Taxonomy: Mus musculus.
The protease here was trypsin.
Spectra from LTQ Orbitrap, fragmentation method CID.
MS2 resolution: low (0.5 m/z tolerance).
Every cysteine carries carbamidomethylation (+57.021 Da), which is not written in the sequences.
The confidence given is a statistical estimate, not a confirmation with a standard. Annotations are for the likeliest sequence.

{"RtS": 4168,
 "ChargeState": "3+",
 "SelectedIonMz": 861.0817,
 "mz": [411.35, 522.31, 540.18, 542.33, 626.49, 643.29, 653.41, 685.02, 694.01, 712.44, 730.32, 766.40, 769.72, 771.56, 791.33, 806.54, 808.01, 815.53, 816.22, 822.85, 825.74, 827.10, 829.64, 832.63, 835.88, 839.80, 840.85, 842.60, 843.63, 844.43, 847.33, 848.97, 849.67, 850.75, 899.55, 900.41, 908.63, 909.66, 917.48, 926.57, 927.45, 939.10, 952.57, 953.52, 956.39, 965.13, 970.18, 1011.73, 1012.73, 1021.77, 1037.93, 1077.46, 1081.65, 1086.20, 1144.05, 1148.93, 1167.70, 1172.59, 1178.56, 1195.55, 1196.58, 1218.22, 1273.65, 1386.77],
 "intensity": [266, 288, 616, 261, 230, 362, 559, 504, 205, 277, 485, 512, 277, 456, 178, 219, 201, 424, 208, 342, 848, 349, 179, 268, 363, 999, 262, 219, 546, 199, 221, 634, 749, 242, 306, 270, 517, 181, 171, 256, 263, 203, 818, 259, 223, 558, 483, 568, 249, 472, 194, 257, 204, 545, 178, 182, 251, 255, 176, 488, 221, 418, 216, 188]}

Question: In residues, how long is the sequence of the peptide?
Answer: 22 residues.

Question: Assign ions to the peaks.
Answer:
ion	m/z
y4	540.18
y5 +L	653.41
y6 +I	766.40
y8 +GE	952.57
y9 +E	1081.65
y10 +N	1195.55
y13++ +ETL	769.72
y16++ +PSE	926.57
y17++ +S	970.18
b4	542.33
b5 +T	643.29
b6 +S	730.32
b10	1172.59
b11 +T	1273.65
b12 +L	1386.77
b12++	694.01
b14++ +NE	815.53
b16++ +GE	908.63
b17++ +I	965.13
b18++ +L	1021.77
b19++ +E	1086.20
b20++ +Y	1167.70
b21++ +T	1218.22
y10-NH3	1178.56
y16-H2O++	917.48
b12-H2O++	685.02
b14-H2O++	806.54
b16-H2O++	899.55
y4-H2O or b9++	522.31
y8 isotope	953.52
y10 isotope	1196.58

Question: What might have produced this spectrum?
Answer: QWNLTSPSEETLNEGEILEYTK (prob. 99%)

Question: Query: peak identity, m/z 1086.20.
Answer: That's b19++ at m/z 1086.20, in other words the first 19 residues (QWNLTSPSEETLNEGEILE), charge 2+.